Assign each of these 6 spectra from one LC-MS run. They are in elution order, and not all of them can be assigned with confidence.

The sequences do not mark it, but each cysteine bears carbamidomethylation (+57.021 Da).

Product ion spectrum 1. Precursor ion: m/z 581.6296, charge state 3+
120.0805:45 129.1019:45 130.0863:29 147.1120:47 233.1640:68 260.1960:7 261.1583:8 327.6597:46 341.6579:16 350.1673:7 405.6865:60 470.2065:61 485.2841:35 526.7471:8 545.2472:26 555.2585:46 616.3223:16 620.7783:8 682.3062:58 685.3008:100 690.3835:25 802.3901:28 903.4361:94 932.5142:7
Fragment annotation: 147.1120 = y1, 260.1960 = y2, 690.3835 = y6, 932.5142 = y8, 545.2472 = b5, 682.3062 = b6, 341.6579 = b6++, 405.6865 = b7++, 470.2065 = b8++, 526.7471 = b9++, 555.2585 = b10++, 620.7783 = b11++, 685.3008 = b12++, 129.1019 = y1-H2O, 130.0863 = y1-NH3
Possible identities:
- GREMAHQELGMELLK at M+1 [very strong]
Molecular formula: C73H124N22O23S2; Explained intensity: 61%; From protein: Translation initiation factor IF-3 (infC, Q88K26); Location: 136-150; Precursor neutral mass: 1741.867 Da (M+1 peak)

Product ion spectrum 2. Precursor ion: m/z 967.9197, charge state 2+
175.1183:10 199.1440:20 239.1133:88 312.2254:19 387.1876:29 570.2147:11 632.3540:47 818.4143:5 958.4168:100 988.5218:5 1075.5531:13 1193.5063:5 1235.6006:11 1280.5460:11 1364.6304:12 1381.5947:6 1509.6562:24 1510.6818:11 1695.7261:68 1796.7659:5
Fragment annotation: 175.1183 = y1, 632.3540 = y6, 818.4143 = y8, 988.5218 = y10, 1075.5531 = y11, 1364.6304 = y13, 1695.7261 = y16, 1796.7659 = y17, 239.1133 = b2, 570.2147 = b5, 958.4168 = precursor-H2O++
Possible identities:
- HTSEDECSGLADAALMAR at M+1 [very strong]
Molecular formula: C76H124N24O31S2; Explained intensity: 73%; From protein: Regulatory protease (pmbA, Q88PA8); Location: 104-121; Precursor neutral mass: 1933.825 Da (M+1 peak)

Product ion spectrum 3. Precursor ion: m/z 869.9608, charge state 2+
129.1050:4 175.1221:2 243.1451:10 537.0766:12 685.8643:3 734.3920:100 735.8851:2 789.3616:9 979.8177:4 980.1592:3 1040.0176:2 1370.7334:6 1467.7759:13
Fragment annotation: 175.1221 = y1, 1370.7334 = y12, 685.8643 = y12++, 1467.7759 = y13, 734.3920 = y13++
Possible identities:
- GGGVPPTSALEQQVLER at M+1 [weak]
Precursor neutral mass: 1737.907 Da (M+1 peak)

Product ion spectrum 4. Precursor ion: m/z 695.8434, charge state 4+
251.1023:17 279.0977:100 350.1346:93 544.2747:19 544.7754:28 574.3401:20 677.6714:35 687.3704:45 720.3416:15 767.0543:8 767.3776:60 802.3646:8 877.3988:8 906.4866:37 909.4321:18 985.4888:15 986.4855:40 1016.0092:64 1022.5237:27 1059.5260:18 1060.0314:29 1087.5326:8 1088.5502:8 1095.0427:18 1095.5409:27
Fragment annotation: 1016.0092 = y17++, 677.6714 = y17+++, 1059.5260 = y18++, 1095.0427 = y19++, 279.0977 = b2, 350.1346 = b3, 1088.5502 = b10-H2O, 251.1023 = a2, 1060.0314 = y18++ M+1, 1095.5409 = y19++ M+1
Possible identities:
- YDALQASPLFRPMQYSEDHAQIAK at M+1 [weak]
- YDALQASPLFRPM[+15.9949]QFSEDHAQIAK at M+1 [very weak]
Another sequence also explains some of the peaks.
Precursor neutral mass: 2779.344 Da (M+1 peak)

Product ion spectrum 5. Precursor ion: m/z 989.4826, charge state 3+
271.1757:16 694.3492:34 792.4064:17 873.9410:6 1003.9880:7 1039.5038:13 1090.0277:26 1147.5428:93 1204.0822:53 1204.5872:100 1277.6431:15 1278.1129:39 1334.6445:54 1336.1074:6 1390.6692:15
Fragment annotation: 694.3492 = y12++, 792.4064 = y14++, 873.9410 = y15++, 1003.9880 = y17++, 1039.5038 = y18++, 1090.0277 = y19++, 1147.5428 = y20++, 1204.0822 = y21++, 1334.6445 = y23++, 1204.5872 = y21++ M+1
Possible identities:
- AGGINFIDTAEMYPVPPRPETYAATER [strong]
- AAGVNFIDTAEMYPVPPRPETYAATER [very weak]
Another sequence also explains some of the peaks.
Molecular formula: C132H200N34O42S; Precursor error: -0.7 ppm; Explained intensity: 82%; Precursor neutral mass: 2965.426 Da

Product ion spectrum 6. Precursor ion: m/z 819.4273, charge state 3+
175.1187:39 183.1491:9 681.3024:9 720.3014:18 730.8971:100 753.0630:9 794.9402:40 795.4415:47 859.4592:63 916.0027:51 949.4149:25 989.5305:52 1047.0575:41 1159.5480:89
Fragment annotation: 175.1187 = y1, 730.8971 = y13++, 794.9402 = y14++, 859.4592 = y15++, 916.0027 = y16++, 989.5305 = y17++, 1047.0575 = y18++, 795.4415 = y14++ M+1
Possible identities:
- AGAYDFLEKPFATDALLDSVRR at M+1 [moderate]
- AGAYDFLEKPFASEALLDSVRR at M+1 [very weak]
Another sequence also explains some of the peaks.
Precursor neutral mass: 2455.260 Da (M+1 peak)

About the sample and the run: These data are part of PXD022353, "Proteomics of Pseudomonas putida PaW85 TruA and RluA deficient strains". The sample was sourced from Pseudomonas putida KT2440. Conditions of this sample: strain: PaW85 (KT2440 isogenic); material: whole cells; genotype: wild type; medium: M9 glucose + casamino acids; time: mid-log phase. The protease used was trypsin. Instrument for these spectra: LTQ Orbitrap XL.